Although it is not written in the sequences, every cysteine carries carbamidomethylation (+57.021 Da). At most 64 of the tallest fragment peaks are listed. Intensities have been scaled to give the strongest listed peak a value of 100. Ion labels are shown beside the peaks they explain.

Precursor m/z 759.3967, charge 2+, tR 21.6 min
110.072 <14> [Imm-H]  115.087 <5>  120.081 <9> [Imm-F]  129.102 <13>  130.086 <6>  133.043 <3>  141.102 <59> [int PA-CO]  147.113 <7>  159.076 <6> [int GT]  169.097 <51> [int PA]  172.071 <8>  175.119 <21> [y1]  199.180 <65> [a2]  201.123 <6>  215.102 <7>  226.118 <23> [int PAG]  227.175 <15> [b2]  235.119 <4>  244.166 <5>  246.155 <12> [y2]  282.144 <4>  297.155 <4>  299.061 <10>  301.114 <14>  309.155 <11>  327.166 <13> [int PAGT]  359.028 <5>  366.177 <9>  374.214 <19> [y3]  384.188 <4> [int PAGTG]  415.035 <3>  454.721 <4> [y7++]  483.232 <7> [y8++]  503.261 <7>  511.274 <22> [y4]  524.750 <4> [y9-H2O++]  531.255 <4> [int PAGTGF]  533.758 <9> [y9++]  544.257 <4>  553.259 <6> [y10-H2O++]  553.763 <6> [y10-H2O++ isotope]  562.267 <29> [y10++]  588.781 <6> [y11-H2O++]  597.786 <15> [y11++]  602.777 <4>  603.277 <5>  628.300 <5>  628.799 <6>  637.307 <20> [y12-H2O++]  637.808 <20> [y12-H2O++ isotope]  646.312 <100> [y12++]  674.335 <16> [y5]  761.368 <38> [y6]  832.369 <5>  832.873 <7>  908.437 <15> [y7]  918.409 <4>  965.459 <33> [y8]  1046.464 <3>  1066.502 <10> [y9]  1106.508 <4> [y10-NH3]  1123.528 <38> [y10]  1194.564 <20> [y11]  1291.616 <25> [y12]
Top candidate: LIPAGTGFSYHQAR (very strong)
Modifications: none; Calculated mass: 1516.7787 Da; Bonds covered: 12 of 13; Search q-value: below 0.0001; Taxon: Aliivibrio salmonicida

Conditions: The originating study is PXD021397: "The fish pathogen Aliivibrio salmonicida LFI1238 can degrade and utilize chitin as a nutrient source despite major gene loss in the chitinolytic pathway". Source species: Aliivibrio salmonicida LFI1238. Experimental condition: strain: LFI1238; medium: minimal medium with 1% beta-chitin as sole carbon source; time: mid-exponential phase. Proteolytic enzyme: trypsin. Spectra from Q Exactive, fragmentation method HCD.